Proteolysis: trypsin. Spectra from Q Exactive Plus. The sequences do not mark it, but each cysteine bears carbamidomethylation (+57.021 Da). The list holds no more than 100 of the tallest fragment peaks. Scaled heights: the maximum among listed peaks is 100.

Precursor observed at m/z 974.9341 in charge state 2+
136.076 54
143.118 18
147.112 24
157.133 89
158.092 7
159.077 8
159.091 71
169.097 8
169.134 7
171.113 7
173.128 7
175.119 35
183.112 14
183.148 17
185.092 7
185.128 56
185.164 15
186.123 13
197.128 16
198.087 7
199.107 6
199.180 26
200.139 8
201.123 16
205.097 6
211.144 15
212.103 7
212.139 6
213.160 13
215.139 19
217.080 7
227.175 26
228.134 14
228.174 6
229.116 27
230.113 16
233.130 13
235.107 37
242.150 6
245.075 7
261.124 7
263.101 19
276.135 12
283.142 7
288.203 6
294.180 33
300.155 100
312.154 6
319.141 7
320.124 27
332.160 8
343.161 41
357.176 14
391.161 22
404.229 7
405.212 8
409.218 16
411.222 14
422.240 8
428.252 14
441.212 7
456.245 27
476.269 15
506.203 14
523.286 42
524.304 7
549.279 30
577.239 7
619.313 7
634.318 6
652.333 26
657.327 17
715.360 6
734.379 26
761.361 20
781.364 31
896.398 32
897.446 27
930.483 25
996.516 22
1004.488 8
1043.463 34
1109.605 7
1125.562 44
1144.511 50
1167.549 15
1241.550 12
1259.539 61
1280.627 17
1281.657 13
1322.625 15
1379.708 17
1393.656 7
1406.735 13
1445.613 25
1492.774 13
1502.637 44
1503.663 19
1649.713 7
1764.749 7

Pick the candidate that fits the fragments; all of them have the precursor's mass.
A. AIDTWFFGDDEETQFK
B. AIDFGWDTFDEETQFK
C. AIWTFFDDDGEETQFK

Option B, AIDFGWDTFDEETQFK. Ion matches (b and y): 11 for A, 16 for B and 9 for C.

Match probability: 99%
Identified fragments: 147.112 y1, 157.133 a2, 159.091 imm W, 185.128 b2, 294.180 y2, 300.155 b3, 320.124 int. DFG, 404.229 y3-H2O, 405.212 y3-NH3, 422.240 y3, 506.203 int. DFGW, 523.286 y4, 634.318 y5-H2O, 652.333 y5, 781.364 y6, 896.398 y7, 1043.463 y8, 1144.511 y9, 1259.539 y10, 1445.613 y11, 1502.637 y12, 1649.713 y13, 1764.749 y14